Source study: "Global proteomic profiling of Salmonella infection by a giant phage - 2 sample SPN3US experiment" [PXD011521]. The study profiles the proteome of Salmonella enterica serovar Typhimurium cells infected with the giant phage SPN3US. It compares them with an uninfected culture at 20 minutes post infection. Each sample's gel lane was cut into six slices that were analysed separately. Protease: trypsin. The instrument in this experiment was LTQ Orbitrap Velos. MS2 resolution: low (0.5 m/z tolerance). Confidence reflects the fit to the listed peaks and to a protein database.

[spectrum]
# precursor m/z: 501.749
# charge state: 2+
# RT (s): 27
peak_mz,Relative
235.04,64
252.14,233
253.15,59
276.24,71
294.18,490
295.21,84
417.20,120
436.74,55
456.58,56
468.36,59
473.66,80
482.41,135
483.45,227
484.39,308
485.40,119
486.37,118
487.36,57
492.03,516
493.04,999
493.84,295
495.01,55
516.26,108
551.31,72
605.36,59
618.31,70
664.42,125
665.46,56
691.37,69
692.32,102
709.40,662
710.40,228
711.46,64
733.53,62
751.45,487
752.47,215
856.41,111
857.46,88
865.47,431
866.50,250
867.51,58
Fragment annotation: 294.18 (y2) | 551.31 (y5) | 664.42 (y6) | 751.45 (y7) | 865.47 (y8) | 252.14 (b2) | 709.40 (b7) | 856.41 (b8) | 733.53 (y7-H2O) | 235.04 (b2-NH3) | 691.37 (b7-H2O) | 692.32 (b7-NH3) | 493.04 (precursor-H2O++) | 665.46 (y6 M+1) | 710.40 (b7 M+1) | 752.47 (y7 M+1) | 866.50 (y8 M+1)
Match: HNSLGAEFK (very strong, 99%)
PTMs: none
Calculated mass: 1001.4930 Da
Explained intensity: 62%
Residues the ladder does not order: G5-E7